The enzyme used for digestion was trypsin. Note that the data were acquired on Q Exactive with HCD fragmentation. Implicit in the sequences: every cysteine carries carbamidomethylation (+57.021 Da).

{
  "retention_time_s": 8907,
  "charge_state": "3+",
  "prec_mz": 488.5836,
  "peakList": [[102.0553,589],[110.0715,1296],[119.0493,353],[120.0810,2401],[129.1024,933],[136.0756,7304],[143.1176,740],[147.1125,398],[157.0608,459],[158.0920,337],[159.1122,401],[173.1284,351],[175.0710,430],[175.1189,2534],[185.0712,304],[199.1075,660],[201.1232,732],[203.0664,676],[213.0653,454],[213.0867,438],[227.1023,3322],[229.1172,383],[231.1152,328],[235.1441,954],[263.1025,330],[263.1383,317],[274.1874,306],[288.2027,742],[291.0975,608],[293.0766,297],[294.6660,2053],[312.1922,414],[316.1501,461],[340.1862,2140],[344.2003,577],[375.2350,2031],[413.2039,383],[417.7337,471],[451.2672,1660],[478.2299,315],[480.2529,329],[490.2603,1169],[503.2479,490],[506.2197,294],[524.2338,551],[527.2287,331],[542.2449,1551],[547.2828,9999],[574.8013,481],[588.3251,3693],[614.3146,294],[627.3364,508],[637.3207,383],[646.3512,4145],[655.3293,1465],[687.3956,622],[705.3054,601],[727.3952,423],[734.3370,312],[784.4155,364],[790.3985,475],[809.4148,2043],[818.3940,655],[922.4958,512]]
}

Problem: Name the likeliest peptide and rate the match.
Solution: SDLPEIYVGDTVR
Match confidence: 99%

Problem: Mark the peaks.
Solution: 175.1189 = y1+; 274.1874 = y2+; 375.2350 = y3+; 490.2603 = y4+; 547.2828 = y5+; 646.3512 = y6+; 809.4148 = y7+; 922.4958 = y8+; 574.8013 = y10++; 203.0664 = b2+; 316.1501 = b3+; 413.2039 = b4+; 542.2449 = b5+; 655.3293 = b6+; 818.3940 = b7+; 158.0920 = y1-NH3+; 524.2338 = b5-H2O+; 637.3207 = b6-H2O+; 175.0710 = a2+; 627.3364 = a6+; 790.3985 = a7+; 173.1284 = TV-CO internal; 199.1075 = PE-CO internal; 201.1232 = TV internal; 227.1023 = PE internal; 229.1172 = DL internal; 235.1441 = YV-CO internal; 263.1383 = YV internal; 340.1862 = LPE internal; 503.2479 = PEIY internal; 102.0553 = immonium E; 136.0756 = immonium Y

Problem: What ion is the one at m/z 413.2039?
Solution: m/z 413.2039 corresponds to b4+, i.e. the first 4 residues (SDLP), charge 1+.

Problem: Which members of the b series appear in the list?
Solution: b2, b3, b4, b5, b6 and b7.

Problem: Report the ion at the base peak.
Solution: Ion y5+ is the peak at m/z 547.2828: the last 5 residues (GDTVR), charge 1+.